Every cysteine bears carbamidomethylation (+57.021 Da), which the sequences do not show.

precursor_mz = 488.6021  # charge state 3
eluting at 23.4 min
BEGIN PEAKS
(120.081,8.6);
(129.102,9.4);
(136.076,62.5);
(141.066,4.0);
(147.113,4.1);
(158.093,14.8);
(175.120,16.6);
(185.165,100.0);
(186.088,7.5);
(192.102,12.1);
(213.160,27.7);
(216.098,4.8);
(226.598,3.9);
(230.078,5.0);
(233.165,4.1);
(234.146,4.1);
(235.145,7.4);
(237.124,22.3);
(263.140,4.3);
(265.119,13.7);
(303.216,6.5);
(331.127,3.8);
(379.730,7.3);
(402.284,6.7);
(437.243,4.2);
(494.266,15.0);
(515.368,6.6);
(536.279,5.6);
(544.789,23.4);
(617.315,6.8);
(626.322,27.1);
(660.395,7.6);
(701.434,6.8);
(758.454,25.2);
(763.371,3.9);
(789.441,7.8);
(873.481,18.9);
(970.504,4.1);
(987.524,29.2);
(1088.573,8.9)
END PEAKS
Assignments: 515.368 is y5+ | 701.434 is y7+ | 758.454 is y8+ | 379.730 is y8++ | 873.481 is y9+ | 437.243 is y9++ | 987.524 is y10+ | 494.266 is y10++ | 1088.573 is y11+ | 544.789 is y11++ | 626.322 is y12++ | 213.160 is b2+ | 763.371 is b7+ | 970.504 is y10-NH3+ | 536.279 is y11-NH3++ | 617.315 is y12-H2O++ | 185.165 is a2+ | 230.078 is int(ND) | 331.127 is int(TND) | 136.076 is immonium Y
Peptide call: LVYTNDGGEIVKGV
Probability correct: 80%
Measured neutral mass: 1462.784 Da

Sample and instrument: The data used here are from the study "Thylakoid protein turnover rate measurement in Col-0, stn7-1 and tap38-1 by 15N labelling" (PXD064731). The sample was taken from Arabidopsis thaliana. Recorded for this sample: strain: Col-0; genotype: wild type; treatment: 15N metabolic labelling. The protein sample was treated with trypsin for digestion. Fragmentation: HCD; instrument: Orbitrap Exploris 240.